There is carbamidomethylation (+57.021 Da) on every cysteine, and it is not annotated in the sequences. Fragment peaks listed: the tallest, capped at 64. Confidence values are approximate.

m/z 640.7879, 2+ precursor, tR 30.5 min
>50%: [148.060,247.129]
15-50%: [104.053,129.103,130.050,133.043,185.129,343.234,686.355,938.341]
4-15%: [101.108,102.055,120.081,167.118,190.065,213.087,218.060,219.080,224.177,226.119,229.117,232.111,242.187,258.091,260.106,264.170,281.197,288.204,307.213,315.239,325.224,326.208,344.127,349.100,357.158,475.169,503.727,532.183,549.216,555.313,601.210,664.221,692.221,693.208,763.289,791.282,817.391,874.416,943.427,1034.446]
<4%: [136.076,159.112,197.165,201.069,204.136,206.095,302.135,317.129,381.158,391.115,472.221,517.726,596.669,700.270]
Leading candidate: KITPDMMGCVE [99%]
Modified residues: only the fixed ones; Elemental formula: C52H89N13O18S3; Monoisotopic mass: 1279.5611 Da; Backbone bonds with an ion: 8 of 10; Taxon: Salmo salar; Neutral mass: 1279.561 Da
Marked peaks:
a1 101.11
Imm-E 102.06
Imm-M 104.05
y1-H2O 130.05
Imm-C(cam) 133.04
y1 148.06
int(GC-CO) 190.07
int(PD) 213.09
int(GC) 218.06
b2-H2O 224.18
y2-H2O 229.12
int(CV-CO) 232.11
b2 242.19
y2 247.13
int(CV) 260.11
a3 315.24
int(GCV) 317.13
b3-H2O 325.22
b3-NH3 326.21
b3 343.23
int(PDM) 344.13
int(MGC) 349.10
int(PDMM) 475.17
b9++ 517.73
b5 555.31
b6 686.36
int(PDMMGC) 692.22
b7 817.39
b8 874.42
y8 938.34
b9 1034.45

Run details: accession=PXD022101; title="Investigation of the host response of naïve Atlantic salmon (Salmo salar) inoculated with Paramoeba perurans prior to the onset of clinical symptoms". Sample species: Salmo salar. Experimental condition: material: blood serum. The digest was prepared with trypsin. Spectra were acquired by HCD fragmentation; the instrument was Q Exactive.